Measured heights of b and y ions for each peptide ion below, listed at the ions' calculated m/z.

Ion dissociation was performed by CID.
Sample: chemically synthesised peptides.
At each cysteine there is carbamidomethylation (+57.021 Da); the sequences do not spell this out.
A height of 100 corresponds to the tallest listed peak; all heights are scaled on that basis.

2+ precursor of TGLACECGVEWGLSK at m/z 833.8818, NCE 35
234.145(2) <y2+>
272.160(12) <b3+>
343.198(12) <b4+>
347.229(5) <y3+>
404.250(49) <y4+>
503.228(9) <b5+>
582.771(4) <y10++>
590.330(82) <y5+>
632.271(17) <b6+>
662.787(19) <y11++>
698.305(32) <y12++>
719.372(100) <y6+>
754.847(32) <y13++>
783.358(5) <y14++>
792.302(17) <b7+>
818.441(16) <y7+>
849.323(3) <b8+>
875.462(67) <y8+>
948.391(44) <b9+>
1035.493(90) <y9+>
1077.434(43) <b10+>
1164.535(82) <y10+>
1263.513(39) <b11+>
1320.535(7) <b12+>
1324.566(94) <y11+>
1395.603(39) <y12+>
1433.619(30) <b13+>
1508.687(1) <y13+>
1520.651(9) <b14+>

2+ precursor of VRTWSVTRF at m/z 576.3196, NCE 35
166.086(3) <y1+>
256.177(11) <b2+>
261.655(2) <y4++>
305.171(11) <y5++>
315.672(2) <b5++>
322.187(5) <y2+>
357.224(5) <b3+>
415.730(3) <b7++>
423.235(8) <y3+>
448.735(2) <y7++>
493.780(100) <b8++>
522.303(7) <y4+>
526.785(7) <y8++>
543.304(13) <b4+>
609.336(16) <y5+>
630.336(6) <b5+>
729.404(22) <b6+>
795.415(21) <y6+>
830.452(12) <b7+>
896.462(46) <y7+>
986.553(9) <b8+>

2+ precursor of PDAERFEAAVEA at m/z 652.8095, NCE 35
213.087(2) <b2+>
219.098(4) <y2+>
284.124(1) <b3+>
318.166(5) <y3+>
389.203(1) <y4+>
413.167(2) <b4+>
423.193(7) <b7++>
458.712(8) <b8++>
460.240(2) <y5+>
494.230(54) <b9++>
543.764(47) <b10++>
546.770(2) <y10++>
569.268(3) <b5+>
589.283(1) <y6+>
608.286(100) <b11++>
716.336(3) <b6+>
845.379(14) <b7+>
892.452(2) <y8+>
916.416(15) <b8+>
987.453(33) <b9+>
1086.521(55) <b10+>
1092.532(2) <y10+>

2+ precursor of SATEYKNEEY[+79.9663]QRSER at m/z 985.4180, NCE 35
389.167(2) <b4+>
391.194(8) <y3+>
462.209(3) <b8++>
547.295(4) <y4+>
552.230(5) <b5+>
645.759(3) <y9++>
675.353(5) <y5+>
680.325(5) <b6+>
709.807(27) <y10++>
790.325(2) <b12++>
791.338(100) <y11++>
794.368(17) <b7+>
855.860(22) <y12++>
898.362(3) <b14++>
906.383(86) <y13++>
918.383(62) <y6+>
923.411(30) <b8+>
941.902(28) <y14++>
1047.426(39) <y7+>
1052.453(21) <b9+>
1176.468(12) <y8+>
1290.511(41) <y9+>
1295.483(4) <b10+>
1418.606(6) <y10+>
1423.541(11) <b11+>
1579.642(7) <b12+>
1581.669(10) <y11+>
1795.717(15) <b14+>

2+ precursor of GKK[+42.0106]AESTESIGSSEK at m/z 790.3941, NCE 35
276.155(2) <y2+>
356.229(24) <b3+>
363.187(5) <y3+>
427.266(18) <b4+>
450.219(8) <y4+>
507.241(48) <y5+>
556.309(26) <b5+>
609.304(2) <b12++>
620.325(15) <y6+>
643.341(11) <b6+>
652.820(1) <b13++>
697.836(20) <y13++>
707.357(41) <y7+>
717.341(3) <b14++>
744.389(9) <b7+>
761.883(6) <y14++>
836.400(25) <y8+>
873.431(21) <b8+>
937.447(32) <y9+>
960.463(7) <b9+>
1024.479(100) <y10+>
1073.547(25) <b10+>
1130.569(6) <b11+>
1153.522(67) <y11+>
1217.601(9) <b12+>
1224.559(94) <y12+>
1304.633(4) <b13+>
1394.665(32) <y13+>
1433.675(15) <b14+>